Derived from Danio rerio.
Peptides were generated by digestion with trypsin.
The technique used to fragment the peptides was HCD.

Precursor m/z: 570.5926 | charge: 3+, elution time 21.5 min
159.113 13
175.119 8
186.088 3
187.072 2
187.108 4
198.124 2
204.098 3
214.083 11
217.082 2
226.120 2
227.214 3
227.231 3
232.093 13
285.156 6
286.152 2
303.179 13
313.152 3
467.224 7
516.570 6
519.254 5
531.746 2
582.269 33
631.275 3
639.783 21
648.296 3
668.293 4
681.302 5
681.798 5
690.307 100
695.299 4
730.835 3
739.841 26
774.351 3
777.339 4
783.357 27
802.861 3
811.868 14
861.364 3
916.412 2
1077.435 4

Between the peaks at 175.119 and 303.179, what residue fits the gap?
Taking the difference yields 128.060, in agreement with glutamine (Q), residue mass 128.059.

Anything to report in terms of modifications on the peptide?
No, none.

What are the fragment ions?
175.119 y1 +R
303.179 y2 +Q
519.254 y4 +SE
582.269 y9++
690.307 y11++ +TD
739.841 y12++ +V
783.357 y13++ +S
811.868 y14++ +G
232.093 b3 +SGS
639.783 b12++
286.152 y2-NH3
631.275 y5-NH3
681.302 y11-H2O++
681.798 y11-NH3++
730.835 y12-H2O++
774.351 y13-H2O++
802.861 y14-H2O++
214.083 b3-H2O
313.152 b4-H2O
695.299 b13-H2O++
204.098 a3
159.113 int SV-CO
187.108 int SV
217.082 int TD

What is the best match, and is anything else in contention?
SGSVTDTEREESEQR
Probability: 0.99

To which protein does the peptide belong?
E3 ubiquitin-protein ligase HUWE1 isoform X1 (huwe1, A0AC58IK23), residues 1766 to 1780.

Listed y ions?
y1, y2, y4, y9, y11, y12, y13 and y14.